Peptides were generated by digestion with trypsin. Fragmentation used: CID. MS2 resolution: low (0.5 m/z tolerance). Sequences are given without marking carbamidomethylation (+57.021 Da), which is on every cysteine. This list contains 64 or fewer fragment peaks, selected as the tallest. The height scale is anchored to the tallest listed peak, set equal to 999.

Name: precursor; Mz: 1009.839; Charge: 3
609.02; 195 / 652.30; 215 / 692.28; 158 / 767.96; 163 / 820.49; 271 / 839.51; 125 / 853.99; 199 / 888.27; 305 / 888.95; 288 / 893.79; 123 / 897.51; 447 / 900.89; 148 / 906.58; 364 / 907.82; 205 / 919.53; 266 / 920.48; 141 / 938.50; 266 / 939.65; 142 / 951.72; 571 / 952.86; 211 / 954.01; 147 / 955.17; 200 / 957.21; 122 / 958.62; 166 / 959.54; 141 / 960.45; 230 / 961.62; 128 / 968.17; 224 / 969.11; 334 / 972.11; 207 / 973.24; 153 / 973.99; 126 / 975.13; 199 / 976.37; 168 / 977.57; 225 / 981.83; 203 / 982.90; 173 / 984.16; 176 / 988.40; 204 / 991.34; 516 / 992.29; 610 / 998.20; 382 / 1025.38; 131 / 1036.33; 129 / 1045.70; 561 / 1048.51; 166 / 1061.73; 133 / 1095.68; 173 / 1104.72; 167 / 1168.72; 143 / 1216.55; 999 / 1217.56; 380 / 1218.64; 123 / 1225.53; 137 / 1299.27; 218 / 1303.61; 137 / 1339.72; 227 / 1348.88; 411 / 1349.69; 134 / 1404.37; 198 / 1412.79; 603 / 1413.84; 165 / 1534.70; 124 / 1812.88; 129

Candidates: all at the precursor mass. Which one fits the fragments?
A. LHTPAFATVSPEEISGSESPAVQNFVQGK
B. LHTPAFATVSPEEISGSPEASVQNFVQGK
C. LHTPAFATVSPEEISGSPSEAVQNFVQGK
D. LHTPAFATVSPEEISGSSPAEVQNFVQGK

Candidate D: LHTPAFATVSPEEISGSSPAEVQNFVQGK. Count of matched b and y ions: 18 for A, 19 for B, 19 for C and 23 for D.

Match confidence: 99%
Matched peaks: 1216.55 [y11] | 1412.79 [b27^2+] | 1045.70 [y20^2+] | 897.51 [b18-H2O^2+] | 1348.88 [b26^2+] | 1217.56 [y11 M+1] | 906.58 [b18^2+] | 888.95 [y17^2+] | 820.49 [y7] | 919.53 [y8] | 938.50 [b9] | 1339.72 [b26-H2O^2+] | 1299.27 [b25^2+] | 652.30 [y12^2+] | 955.17 [b19^2+] | 853.99 [b17-H2O^2+] | 609.02 [y11^2+] | 1104.72 [b22^2+ or b11-H2O] | 1048.51 [y9] | 767.96 [y15^2+] | 692.28 [y6] | 1168.72 [b23^2+] | 939.65 [b9 M+1] | 1303.61 [y12] | 1225.53 [b24^2+] | 1025.38 [b10] | 839.51 [b8] | 1534.70 [y15]